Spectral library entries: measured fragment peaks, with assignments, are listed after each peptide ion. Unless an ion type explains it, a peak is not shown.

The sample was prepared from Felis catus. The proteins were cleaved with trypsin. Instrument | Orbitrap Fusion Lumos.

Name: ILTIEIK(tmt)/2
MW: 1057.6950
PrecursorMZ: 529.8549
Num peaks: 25
187.143 675 int(LT-CO)
197.128 43 int(LT-H2O)
199.180 191 a2
215.138 862 int(LT)
225.123 18 int(IE-H2O)
227.175 147 b2
230.169 147 intact tag
243.133 70 int(IE)
310.212 45 b3-H2O
326.170 29 int(TIE-H2O)
328.222 303 b3
344.181 30 int(TIE)
356.217 53 int(IEI)
359.248 11 y1-NH3
366.245 13 y4^2+
376.275 605 y1
413.312 13 a4
423.295 14 b4-H2O
441.306 23 b4
457.264 24 int(LTIE)
489.358 739 y2
552.337 16 b5-H2O
600.389 127 y3-H2O
618.400 999 y3
731.484 805 y4
Reliability: very likely, 95%

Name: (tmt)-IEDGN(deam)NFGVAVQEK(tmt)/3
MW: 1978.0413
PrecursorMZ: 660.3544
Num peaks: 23
101.070 91 imm. Q
120.080 486 imm. F
228.134 79 int(GVA)
230.169 806 intact tag
308.186 111 y3-H2O^2+
315.259 90 a1
343.253 233 b1
376.275 999 y1
472.296 186 b2
487.305 115 y2-H2O
505.317 462 y2
587.322 141 b3
616.349 213 y3-NH3
633.375 645 y3
644.345 94 b4
732.443 287 y4
759.371 223 b5
803.480 420 y5
855.399 83 b6-H2O
873.412 728 b6
1077.501 686 b8
1176.569 86 b9
1247.602 91 b10
Reliability: very likely, 95%